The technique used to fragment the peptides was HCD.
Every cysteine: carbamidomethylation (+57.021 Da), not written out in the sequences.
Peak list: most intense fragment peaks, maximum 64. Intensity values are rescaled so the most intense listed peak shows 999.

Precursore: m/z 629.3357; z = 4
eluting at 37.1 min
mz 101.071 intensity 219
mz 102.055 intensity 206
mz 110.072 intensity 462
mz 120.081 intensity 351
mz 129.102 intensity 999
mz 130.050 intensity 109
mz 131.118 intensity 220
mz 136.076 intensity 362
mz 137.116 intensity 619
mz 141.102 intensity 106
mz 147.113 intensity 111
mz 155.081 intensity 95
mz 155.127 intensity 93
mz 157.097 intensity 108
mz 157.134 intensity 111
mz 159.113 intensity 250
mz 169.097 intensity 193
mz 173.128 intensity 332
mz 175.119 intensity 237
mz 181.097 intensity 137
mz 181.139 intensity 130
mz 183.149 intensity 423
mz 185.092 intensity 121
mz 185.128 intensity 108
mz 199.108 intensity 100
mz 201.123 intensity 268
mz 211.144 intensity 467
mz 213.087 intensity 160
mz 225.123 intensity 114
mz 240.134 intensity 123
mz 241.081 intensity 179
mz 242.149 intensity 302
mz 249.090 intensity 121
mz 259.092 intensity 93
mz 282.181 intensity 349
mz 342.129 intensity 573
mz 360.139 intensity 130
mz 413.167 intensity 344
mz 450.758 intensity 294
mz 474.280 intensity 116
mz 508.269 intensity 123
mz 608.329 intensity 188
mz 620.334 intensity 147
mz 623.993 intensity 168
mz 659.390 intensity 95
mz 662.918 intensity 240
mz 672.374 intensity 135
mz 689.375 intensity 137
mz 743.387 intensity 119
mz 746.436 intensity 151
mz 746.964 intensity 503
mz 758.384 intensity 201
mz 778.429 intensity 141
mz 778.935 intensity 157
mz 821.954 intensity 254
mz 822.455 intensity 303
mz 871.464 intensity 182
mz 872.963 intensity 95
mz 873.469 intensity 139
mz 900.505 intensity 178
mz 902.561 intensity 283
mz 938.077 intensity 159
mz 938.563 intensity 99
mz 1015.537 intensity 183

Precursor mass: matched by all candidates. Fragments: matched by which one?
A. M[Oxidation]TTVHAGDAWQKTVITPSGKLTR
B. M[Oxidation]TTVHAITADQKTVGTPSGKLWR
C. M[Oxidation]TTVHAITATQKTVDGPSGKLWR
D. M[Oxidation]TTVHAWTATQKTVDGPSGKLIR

Option: C; peptide: M[Oxidation]TTVHAITATQKTVDGPSGKLWR. b and y ions matched: 3 for A, 8 for B, 14 for C and 3 for D.

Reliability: confident
Identified fragments: immonium H 110.07, y15++ 822.46, y8++ 450.76, y1 175.12, immonium Q 101.07, y11++ 608.33, y9 1015.54, y8 900.51, y14-NH3++ isotope 778.94, y6 746.44, y14-NH3++ 778.43, y16++ isotope 873.47, y19+++ 689.38, y12++ 672.37, y9++ 508.27, b2-CH4SO 185.09, b2 249.09, y3 474.28, y5 659.39, y16++ 872.96